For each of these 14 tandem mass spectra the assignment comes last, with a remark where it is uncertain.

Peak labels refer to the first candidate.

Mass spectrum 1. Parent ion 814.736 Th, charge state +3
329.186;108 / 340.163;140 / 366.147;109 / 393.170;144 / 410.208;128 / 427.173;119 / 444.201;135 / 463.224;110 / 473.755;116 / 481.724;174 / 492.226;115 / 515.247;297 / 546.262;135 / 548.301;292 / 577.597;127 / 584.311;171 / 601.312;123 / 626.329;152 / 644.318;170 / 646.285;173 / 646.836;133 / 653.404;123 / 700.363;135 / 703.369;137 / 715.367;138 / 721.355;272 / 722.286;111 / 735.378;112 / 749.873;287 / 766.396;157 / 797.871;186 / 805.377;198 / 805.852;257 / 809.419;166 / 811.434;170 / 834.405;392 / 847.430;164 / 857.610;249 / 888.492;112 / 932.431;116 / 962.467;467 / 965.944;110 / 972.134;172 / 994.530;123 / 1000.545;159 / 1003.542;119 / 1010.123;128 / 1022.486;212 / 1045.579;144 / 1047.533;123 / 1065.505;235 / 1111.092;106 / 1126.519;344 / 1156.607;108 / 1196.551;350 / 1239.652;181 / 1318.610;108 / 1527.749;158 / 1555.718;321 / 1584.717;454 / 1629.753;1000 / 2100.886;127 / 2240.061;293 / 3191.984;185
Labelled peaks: y6 (700.36); y7 +F (847.43); y8 +D (962.47); y8^2 (481.72); y10 +AY (1196.55); y14^2 (834.41); y18^2 (1065.51); b8 (888.49); y19-H2O (2240.06)
Best match: IAQSLDFINLMAYDFHSSLEK, very likely, 90%
Share of listed intensity explained: 19%
Source protein: Chitotriosidase-1 (Chit1, Q9D7Q1)
Neutral mass: 2441.186 Da
Order not shown by the fragments: I1-Q3, S4-F7, N9-M11, A12-Y13, H16-K21

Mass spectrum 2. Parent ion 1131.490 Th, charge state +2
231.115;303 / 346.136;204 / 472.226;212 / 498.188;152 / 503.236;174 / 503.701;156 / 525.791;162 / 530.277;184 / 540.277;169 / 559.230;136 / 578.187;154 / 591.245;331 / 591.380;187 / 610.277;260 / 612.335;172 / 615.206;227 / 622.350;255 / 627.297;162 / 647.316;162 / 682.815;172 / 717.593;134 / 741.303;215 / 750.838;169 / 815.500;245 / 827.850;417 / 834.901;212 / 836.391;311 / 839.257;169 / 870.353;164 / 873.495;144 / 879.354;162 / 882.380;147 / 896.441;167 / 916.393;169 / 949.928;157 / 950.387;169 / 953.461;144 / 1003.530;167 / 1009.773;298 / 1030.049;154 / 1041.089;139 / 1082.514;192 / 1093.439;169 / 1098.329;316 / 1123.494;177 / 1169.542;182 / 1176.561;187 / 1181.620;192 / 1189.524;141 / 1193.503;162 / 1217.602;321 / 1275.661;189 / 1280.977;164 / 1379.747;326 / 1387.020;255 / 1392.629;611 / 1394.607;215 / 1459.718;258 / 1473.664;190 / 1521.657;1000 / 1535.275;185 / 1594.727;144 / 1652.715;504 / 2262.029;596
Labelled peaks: y5 (610.28); y6 +M (741.30); y7 +E (870.35); y9 +LV (1082.51); y10 +S (1169.54); b9 (1093.44); b12 +SLV (1392.63); b13 +E (1521.66); b14 +M (1652.72); b5-H2O (540.28)
Best match: LVESEC[+57.0215]C[+57.0215]QSSLVEMIFSED, very likely, 90%
Share of listed intensity explained: 24%
Source protein: Thioredoxin domain-containing protein 17 (Txndc17, Q9CQM5)
Neutral mass: 2260.965 Da
Order not shown by the fragments: L1-S9, L11-V12, I15-D19

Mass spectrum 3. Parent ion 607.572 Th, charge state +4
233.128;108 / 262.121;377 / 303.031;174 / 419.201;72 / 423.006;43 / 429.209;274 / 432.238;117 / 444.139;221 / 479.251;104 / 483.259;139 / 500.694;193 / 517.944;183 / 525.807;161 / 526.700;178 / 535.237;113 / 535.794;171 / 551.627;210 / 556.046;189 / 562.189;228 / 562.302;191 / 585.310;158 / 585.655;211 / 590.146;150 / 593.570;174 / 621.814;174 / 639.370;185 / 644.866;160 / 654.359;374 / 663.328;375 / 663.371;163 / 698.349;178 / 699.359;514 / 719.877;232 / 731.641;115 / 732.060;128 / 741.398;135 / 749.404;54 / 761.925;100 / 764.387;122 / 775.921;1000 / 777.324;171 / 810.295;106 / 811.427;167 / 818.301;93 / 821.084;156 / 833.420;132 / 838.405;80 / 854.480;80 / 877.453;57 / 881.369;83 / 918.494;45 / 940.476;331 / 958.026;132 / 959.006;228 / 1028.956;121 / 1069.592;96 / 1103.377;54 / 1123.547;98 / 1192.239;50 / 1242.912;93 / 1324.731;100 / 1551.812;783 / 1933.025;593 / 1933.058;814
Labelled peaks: y6 (698.35); y7 +L (811.43); y8 +E (940.48); y11 +QKK (1324.73); y13^2 +PE (775.92); y16^2 +ALT (918.49); y17 +P (1933.06); b6 (663.33); b8 +LT (877.45); y11-NH3^2 (654.36); y17-H2O^2 (958.03); internal-PYPA (429.21)
Best match: PHPYPALTPEQKKELSDIAHR, very likely, 90%
Share of listed intensity explained: 30%
Source protein: Fructose-bisphosphate aldolase A (Aldoa, P05064)
Neutral mass: 2426.259 Da
Order not shown by the fragments: P1-Y4, L7-T8, P9-E10, Q11-K13, S16-R21

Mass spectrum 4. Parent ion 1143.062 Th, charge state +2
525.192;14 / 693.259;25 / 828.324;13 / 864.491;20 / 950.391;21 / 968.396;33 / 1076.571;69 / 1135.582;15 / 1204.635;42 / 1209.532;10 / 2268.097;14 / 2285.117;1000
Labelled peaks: y7 (864.49); y9 +PD (1076.57); y10 +Q (1204.64); b9 (968.40); b11 +IQ (1209.53); b9-H2O (950.39); prec (2285.12)
Best match: GGETSEMYLIQPDTSIKPYR, toss-up, 60%
Neutral mass: 2284.109 Da

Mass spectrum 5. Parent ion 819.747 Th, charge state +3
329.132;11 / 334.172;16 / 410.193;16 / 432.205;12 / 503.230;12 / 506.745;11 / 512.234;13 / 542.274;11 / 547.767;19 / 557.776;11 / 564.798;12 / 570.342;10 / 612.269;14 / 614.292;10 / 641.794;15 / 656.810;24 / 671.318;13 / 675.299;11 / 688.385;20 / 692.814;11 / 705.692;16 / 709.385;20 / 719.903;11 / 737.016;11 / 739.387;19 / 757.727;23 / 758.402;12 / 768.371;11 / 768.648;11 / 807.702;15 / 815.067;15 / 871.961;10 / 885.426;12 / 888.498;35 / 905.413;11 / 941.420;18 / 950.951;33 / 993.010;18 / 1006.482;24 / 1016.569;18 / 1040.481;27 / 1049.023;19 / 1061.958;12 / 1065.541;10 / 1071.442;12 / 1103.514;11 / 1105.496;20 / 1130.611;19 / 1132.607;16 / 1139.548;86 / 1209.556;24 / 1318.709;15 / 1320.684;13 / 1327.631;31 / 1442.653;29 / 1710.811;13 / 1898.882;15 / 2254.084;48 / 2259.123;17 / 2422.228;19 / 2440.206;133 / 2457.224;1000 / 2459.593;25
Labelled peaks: y6 (688.39); y8 +SL (888.50); y10 +GA (1016.57); y12 +GG (1130.61); y14 +ST (1318.71); y15^2 +V (709.39); b9 (1040.48); b10 +V (1139.55); b12 +ST (1327.63); b18^2 (885.43); b19 +E (1898.88); b20^2 +L (1006.48); b22 +LE (2254.08); b9-NH3^2 (512.23); b11-NH3 (1209.56); b19-NH3^2 (941.42); prec (2457.22)
Best match: WGTEDKVSHVSTGGGASLELLEGK, very likely, 90%
Share of listed intensity explained: 64%
Source protein: Phosphoglycerate kinase 2 (Pgk2, P09041)
Neutral mass: 2456.219 Da
Order not shown by the fragments: W1-H9, S11-T12, G15-A16, S17-L18, L21-E22, G23-K24

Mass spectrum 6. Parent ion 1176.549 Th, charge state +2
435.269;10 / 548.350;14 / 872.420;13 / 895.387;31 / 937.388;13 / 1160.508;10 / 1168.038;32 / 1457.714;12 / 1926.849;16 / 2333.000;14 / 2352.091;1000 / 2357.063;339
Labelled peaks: y7 (895.39); b4 (435.27); b5 +L (548.35); b13 (1457.71); prec-NH3^2 (1168.04); prec (2352.09)
Best match: ILAHLTGTEFMQDPDEEFMK, toss-up, 60%
Neutral mass: 2351.083 Da

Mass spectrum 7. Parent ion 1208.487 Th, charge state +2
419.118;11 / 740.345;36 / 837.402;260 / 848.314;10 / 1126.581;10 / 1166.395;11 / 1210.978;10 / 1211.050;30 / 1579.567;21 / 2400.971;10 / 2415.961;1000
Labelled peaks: y7 (740.35); y8 +P (837.40); b8 (848.31); b14 (1579.57); prec (2415.96)
Best match: GSAC[+57.0215]EEDVDEC[+57.0215]AQQPPPC[+57.0215]GPGR, toss-up, 60%
Neutral mass: 2414.959 Da

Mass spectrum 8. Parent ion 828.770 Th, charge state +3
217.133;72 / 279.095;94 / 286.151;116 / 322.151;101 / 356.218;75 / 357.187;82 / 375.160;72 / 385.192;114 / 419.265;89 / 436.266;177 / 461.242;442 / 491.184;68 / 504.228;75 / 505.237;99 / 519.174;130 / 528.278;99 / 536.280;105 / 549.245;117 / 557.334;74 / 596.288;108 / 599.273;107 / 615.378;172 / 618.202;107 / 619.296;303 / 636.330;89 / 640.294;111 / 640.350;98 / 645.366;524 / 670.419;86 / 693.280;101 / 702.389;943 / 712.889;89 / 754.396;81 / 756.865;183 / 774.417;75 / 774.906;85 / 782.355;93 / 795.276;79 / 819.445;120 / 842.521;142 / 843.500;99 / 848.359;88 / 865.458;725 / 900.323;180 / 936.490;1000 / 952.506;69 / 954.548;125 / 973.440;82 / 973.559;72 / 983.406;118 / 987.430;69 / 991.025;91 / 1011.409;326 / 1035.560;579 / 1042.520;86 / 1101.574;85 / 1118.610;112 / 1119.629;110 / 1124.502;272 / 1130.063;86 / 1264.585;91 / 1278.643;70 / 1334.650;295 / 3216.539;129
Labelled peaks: y4 (461.24); y6 +AL (645.37); y7 +G (702.39); y8 +Y (865.46); y9 +A (936.49); y10 +V (1035.56); b8^2 (505.24); b9 +D (1124.50); b10^2 +I (619.30); b13^2 +VLV (774.91); y2-NH3 (286.15)
Best match: LLDYC[+57.0215]ESKDIVLVAYGALGTQR, very likely, 90%
Share of listed intensity explained: 47%
Source protein: Aldo-keto reductase family 1 member C13 (Akr1c13, Q8VC28)
Neutral mass: 2483.288 Da
Order not shown by the fragments: L1-K8, V11-L12, A17-L18, G19-R22

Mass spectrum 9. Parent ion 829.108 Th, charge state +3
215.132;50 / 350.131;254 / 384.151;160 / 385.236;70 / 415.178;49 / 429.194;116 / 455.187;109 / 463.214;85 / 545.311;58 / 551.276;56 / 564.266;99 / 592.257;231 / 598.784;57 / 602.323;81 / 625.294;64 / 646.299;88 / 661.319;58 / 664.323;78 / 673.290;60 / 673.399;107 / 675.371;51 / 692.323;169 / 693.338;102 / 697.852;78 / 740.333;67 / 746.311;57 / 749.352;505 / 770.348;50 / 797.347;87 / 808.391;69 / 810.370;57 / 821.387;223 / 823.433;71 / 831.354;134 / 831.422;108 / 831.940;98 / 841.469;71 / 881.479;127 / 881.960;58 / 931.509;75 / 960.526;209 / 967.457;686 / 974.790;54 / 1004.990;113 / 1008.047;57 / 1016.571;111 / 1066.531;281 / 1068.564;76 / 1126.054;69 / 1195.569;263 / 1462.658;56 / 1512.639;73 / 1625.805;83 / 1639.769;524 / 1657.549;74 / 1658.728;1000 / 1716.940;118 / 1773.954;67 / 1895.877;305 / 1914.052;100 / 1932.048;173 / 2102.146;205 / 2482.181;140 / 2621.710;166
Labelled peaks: y6 (673.40); y8 +TW (960.53); y15^2 (831.94); y16^2 +V (881.48); y18 +AV (1932.05); y20 +AV (2102.15); b3 +GYY (384.15); b4 +A (455.19); b6 +VA (625.29); b8 +VV (823.43); y18-H2O (1914.05); b14-H2O^2 (697.85)
Best match: GYYAVAVVKASDTSITWNNLKGK, very likely, 90%
Share of listed intensity explained: 16%
Neutral mass: 2484.302 Da
Order not shown by the fragments: G1-Y3, K9-I15, T16-W17, N18-K23

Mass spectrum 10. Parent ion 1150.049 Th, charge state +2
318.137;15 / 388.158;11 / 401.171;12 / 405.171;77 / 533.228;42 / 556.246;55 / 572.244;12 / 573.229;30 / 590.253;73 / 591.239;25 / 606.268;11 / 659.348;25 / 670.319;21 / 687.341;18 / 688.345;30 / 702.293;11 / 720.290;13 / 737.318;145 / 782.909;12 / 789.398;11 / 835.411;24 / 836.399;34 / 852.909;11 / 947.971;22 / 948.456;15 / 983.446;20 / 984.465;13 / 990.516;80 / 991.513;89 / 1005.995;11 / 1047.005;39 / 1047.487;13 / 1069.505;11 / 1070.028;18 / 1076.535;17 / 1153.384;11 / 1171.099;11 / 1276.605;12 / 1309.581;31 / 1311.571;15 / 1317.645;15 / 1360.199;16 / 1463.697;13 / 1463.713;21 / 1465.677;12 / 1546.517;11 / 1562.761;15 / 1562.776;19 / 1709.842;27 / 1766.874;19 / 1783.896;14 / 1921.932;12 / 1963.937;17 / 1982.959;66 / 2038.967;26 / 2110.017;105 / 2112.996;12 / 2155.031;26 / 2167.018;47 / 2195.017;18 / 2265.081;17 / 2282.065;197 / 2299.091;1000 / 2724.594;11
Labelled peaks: y5 (590.25); y6 +F (737.32); y12 (1465.68); b13 (1562.76); b14 +F (1709.84); y5-H2O (572.24); y5-NH3 (573.23); y6-NH3 (720.29); y9-NH3 (1047.49); prec (2299.09)
Best match: IAPEYM[+15.9949]LC[+57.0215]LQNGRFDNADR, toss-up, 45%
Neutral mass: 2298.083 Da

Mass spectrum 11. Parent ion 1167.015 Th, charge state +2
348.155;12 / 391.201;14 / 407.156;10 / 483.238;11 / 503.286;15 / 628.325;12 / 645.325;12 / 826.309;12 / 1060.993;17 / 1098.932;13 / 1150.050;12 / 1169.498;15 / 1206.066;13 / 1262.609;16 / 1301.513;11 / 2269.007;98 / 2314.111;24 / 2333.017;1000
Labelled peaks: y4 (503.29); b11 (1301.51); prec (2333.02)
Best match: RYTM[+15.9949]GDAPDYDQSQWLNEK, toss-up, 60%
Neutral mass: 2332.015 Da

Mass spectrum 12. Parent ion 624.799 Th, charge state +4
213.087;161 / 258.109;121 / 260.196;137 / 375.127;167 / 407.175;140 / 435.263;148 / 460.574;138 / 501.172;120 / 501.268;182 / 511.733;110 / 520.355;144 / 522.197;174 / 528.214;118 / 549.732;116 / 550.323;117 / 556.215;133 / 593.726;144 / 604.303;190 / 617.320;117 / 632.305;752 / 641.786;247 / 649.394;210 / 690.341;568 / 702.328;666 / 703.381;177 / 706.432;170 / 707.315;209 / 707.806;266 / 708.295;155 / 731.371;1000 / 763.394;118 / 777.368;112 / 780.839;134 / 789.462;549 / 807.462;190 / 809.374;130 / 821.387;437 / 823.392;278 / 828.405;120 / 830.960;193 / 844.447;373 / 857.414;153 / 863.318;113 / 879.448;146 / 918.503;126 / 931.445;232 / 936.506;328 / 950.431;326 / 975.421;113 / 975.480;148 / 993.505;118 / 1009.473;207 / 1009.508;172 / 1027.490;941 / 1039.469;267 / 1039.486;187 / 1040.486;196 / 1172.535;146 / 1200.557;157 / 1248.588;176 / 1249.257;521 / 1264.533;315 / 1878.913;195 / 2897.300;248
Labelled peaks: y8 (1039.47); y10^2 +QD (641.79); y11^2 +M (707.32); y12^2 +F (780.84); b4 (435.26); b6 +LT (649.39); b7 +G (706.43); b8 +T (807.46); b9 +E (936.51); y6-CH4SO (763.39); y6-H2O (809.37); y8-NH3^2 (511.73); y10-H2O (1264.53); b8-H2O (789.46); b9-H2O (918.50); prec^2 (1248.59); internal-MQD (375.13); internal-FMQD (522.20)
Best match: ILAHLTGTEFMQDPDEEFM[+15.9949]KK, very likely, 90%
Share of listed intensity explained: 25%
Source protein: PDZ and LIM domain protein 7 (Pdlim7, Q3TJD7)
Neutral mass: 2495.167 Da
Order not shown by the fragments: I1-H4, L5-T6, Q12-D13, P14-K21

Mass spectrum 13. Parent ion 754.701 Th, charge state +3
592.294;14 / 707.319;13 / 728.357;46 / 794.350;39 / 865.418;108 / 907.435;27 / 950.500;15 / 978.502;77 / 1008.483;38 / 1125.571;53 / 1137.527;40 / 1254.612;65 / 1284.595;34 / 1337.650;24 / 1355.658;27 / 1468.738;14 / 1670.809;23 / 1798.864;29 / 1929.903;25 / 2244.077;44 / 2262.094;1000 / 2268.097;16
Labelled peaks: y4 (592.29); y5 +D (707.32); y6 +S (794.35); y7 +L (907.44); y8 +T (1008.48); y9 +E (1137.53); y10 +F (1284.60); b6 (728.36); b7 +H (865.42); b8 +L (978.50); b9 +F (1125.57); b10 +E (1254.61); b11 +T (1355.66); b12 +L (1468.74); b14 +SD (1670.81); b15 +Q (1798.86); b16 +M (1929.90); b11-H2O (1337.65); a8 (950.50); prec (2262.09)
Best match: LREEAEHLFETLSDQMWK, near certain, 99%
Share of listed intensity explained: 97%
Source protein: Tektin-5 (Tekt5, G5E8A8)
Neutral mass: 2261.081 Da
Order not shown by the fragments: L1-E6, W17-K18

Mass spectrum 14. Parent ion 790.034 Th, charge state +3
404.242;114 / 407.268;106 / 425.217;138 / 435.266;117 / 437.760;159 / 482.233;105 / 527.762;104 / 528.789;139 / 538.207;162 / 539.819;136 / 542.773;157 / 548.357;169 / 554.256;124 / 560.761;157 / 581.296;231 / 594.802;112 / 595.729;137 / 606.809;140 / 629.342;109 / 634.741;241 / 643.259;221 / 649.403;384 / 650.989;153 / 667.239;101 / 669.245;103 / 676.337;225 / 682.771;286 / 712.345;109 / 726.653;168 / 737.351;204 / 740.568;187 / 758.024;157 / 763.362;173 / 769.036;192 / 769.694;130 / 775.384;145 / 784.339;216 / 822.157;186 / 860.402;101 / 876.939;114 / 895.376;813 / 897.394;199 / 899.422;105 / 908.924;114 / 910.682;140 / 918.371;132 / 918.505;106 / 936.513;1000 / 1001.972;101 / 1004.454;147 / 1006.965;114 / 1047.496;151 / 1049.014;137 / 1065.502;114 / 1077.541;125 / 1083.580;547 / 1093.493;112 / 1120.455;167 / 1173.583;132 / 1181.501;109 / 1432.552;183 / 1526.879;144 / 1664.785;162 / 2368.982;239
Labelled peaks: y3 +FMK (425.22); y4 +E (554.26); y7 +PDE (895.38); y10^2 +M[+15.9949]QD (643.26); y11 +F (1432.55); b4 (435.27); b5 +L (548.36); b6 +T (649.40); b8^2 +GT (404.24); b9 +E (936.51); b10 +F (1083.58); b13^2 +M[+15.9949]QD (737.35); y9-H2O (1120.46); y10-NH3^2 (634.74); b9-H2O (918.51); b11-H2O^2 (606.81); prec-NH3^3 (784.34)
Best match: ILAHLTGTEFM[+15.9949]QDPDEEFMK, very likely, 90%
Share of listed intensity explained: 42%
Source protein: PDZ and LIM domain protein 7 (Pdlim7, Q3TJD7)
Neutral mass: 2367.080 Da
Order not shown by the fragments: I1-H4, G7-T8, M11-D13, P14-E16, F18-K20

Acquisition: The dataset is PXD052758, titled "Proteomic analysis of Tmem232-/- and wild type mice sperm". Material from Mus musculus was analysed. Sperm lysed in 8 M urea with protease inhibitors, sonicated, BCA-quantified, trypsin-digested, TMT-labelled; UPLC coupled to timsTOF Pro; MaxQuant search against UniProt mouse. Enzyme used for proteolysis: trypsin. The mass spectrometer used for acquisition was timsTOF Pro. Multiply charged fragments may be listed at their singly charged m/z, since the data were charge-deconvoluted.